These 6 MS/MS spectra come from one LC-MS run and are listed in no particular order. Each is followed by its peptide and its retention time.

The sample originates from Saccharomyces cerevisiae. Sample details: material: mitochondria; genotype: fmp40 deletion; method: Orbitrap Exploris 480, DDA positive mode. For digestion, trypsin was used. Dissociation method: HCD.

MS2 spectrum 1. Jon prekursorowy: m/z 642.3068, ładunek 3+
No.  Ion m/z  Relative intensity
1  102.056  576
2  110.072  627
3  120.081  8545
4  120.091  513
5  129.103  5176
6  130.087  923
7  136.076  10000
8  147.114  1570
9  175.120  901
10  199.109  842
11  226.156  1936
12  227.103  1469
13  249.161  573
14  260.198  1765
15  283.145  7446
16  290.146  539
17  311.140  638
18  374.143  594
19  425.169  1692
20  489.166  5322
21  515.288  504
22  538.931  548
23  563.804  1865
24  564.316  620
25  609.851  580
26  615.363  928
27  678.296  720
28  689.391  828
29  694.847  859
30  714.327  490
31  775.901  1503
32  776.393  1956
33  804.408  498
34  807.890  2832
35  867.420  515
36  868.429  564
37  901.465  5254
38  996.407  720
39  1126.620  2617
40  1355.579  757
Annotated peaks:
ion	m/z
E immonium	102.056
F immonium	120.081
y1-H2O	129.103
y1-NH3	130.087
Y immonium	136.076
y1	147.114
PE-CO internal	199.109
PK internal	226.156
PE internal	227.103
y2	260.198
a2	283.145
b2	311.140
PEM[Oxidation] internal	374.143
PEM[Oxidation]D internal	489.166
y9²⁺	515.288
y14³⁺	538.931
y10²⁺	563.804
y6	689.391
y12²⁺	694.847
y7	804.408
y14²⁺	807.890
y8	901.465
y10	1126.620
Candidate: FYPEM[Oxidation]DPKPDSNVEIK, probability 99%
Recorded at 28.3 min

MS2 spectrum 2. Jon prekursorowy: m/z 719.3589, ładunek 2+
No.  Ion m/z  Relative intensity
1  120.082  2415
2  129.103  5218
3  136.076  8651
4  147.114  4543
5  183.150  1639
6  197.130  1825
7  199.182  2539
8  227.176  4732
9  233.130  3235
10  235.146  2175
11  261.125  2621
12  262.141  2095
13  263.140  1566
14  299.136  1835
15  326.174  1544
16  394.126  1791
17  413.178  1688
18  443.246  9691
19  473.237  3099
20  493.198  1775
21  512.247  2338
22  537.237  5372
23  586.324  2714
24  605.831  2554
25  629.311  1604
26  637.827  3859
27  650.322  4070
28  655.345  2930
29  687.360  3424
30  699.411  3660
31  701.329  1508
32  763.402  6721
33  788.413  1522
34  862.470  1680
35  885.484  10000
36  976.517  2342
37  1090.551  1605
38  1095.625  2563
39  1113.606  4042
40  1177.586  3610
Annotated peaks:
ion	m/z
y1-H2O	129.103
Y immonium	136.076
y1	147.114
a2	233.130
b2	261.125
y2	262.141
PSN internal	299.136
PSNN internal	413.178
y5-CH4SO	473.237
PSNNV internal	512.247
y5	537.237
y6-CH4SO	586.324
y12-CH4SO²⁺	605.831
y12-NH3²⁺	629.311
y12²⁺	637.827
y6	650.322
p-CH4SO²⁺	687.360
y7-CH4SO	699.411
y7	763.402
y8	862.470
y9	976.517
y10	1090.551
y11	1177.586
Candidate: YPSNNVLLGM[Oxidation]ADK, probability 99%
Recorded at 36.3 min

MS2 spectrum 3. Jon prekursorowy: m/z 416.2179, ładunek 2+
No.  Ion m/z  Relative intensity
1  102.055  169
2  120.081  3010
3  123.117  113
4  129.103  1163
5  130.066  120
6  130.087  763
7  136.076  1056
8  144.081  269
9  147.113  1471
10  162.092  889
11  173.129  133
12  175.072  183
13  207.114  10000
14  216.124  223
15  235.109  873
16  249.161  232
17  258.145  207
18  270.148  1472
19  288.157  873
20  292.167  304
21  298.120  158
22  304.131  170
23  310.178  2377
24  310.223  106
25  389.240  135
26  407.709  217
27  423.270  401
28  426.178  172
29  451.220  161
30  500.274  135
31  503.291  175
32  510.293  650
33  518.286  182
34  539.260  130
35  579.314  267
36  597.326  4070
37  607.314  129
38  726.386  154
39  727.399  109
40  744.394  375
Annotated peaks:
ion	m/z
F immonium	120.081
y1-H2O	129.103
y1-NH3	130.087
Y immonium	136.076
y1	147.113
SS internal	175.072
a2	207.114
b2	235.109
SSL-H2O internal	270.148
SSL internal	288.157
y2-H2O	292.167
b3-H2O	304.131
y2	310.178
SSLY internal	451.220
y4	510.293
y5-H2O	579.314
y5	597.326
y6-H2O	726.386
y6	744.394
Candidate: SFSSLYK, probability 90%; else SFSSIYK, probability 10%
Recorded at 29.1 min

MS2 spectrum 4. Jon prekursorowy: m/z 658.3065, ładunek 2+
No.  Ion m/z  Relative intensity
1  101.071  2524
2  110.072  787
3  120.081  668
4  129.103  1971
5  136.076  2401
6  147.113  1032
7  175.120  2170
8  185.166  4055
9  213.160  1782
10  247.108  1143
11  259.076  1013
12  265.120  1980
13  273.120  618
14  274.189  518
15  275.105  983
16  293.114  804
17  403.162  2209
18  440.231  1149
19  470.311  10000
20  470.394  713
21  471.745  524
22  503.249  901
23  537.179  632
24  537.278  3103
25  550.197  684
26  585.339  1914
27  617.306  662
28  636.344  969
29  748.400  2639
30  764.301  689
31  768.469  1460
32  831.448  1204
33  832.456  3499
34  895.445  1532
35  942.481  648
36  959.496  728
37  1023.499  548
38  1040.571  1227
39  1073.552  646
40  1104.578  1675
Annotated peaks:
ion	m/z
Q immonium	101.071
Y immonium	136.076
y1	175.120
a2	265.120
y2	274.189
b2-H2O	275.105
b2	293.114
b3-H2O	403.162
y4	470.311
y8-H2O²⁺	503.249
b4-H2O	550.197
y5	585.339
y6	748.400
y7	895.445
y8-CH4SO	959.496
y8	1023.499
Candidate: EYQM[Oxidation]YDPVVR, probability 99%
Recorded at 28.7 min

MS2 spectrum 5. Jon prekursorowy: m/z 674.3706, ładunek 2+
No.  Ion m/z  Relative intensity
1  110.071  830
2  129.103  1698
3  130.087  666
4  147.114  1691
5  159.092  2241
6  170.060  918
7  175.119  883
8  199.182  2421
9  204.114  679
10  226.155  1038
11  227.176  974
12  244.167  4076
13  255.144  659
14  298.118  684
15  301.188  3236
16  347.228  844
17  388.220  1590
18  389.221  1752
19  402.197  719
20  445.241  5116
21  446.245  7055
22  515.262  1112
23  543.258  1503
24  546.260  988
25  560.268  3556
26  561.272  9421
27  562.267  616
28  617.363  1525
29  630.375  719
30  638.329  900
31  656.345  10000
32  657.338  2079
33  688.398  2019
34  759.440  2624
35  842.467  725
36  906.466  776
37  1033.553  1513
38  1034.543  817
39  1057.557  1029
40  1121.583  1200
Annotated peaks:
ion	m/z
y1-H2O	129.103
y1-NH3	130.087
y1	147.114
a2	199.182
b2	227.176
y3	347.228
y6	617.363
y7	688.398
y8	759.440
y9	906.466
y11	1121.583
Candidate: ILTNM[Oxidation]AAGNVSIK, probability 99%
Recorded at 26.4 min

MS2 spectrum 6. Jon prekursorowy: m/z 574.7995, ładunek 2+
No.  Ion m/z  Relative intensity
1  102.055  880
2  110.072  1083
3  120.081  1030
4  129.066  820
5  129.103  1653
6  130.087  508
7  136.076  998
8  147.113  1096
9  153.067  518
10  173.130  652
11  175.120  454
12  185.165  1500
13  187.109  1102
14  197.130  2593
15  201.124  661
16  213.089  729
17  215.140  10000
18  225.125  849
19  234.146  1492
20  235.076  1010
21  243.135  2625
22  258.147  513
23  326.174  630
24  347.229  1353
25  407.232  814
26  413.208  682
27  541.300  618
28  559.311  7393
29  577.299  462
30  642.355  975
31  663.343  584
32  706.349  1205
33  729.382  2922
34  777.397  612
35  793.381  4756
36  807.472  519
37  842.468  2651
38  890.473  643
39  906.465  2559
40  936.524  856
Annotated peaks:
ion	m/z
a1	102.055
y1-H2O	129.103
y1-NH3	130.087
y1	147.113
LS-CO internal	173.130
LS internal	201.124
PD internal	213.089
a2	215.140
b2-H2O	225.125
y2	234.146
SM[Oxidation] internal	235.076
b2	243.135
PDL internal	326.174
y3	347.229
PDLS internal	413.208
y5-H2O	541.300
y5	559.311
y6	706.349
y7-CH4SO	729.382
y7	793.381
y8-CH4SO	842.468
y8	906.465
Candidate: EILSM[Oxidation]PDLSK, probability 99%
Recorded at 31.1 min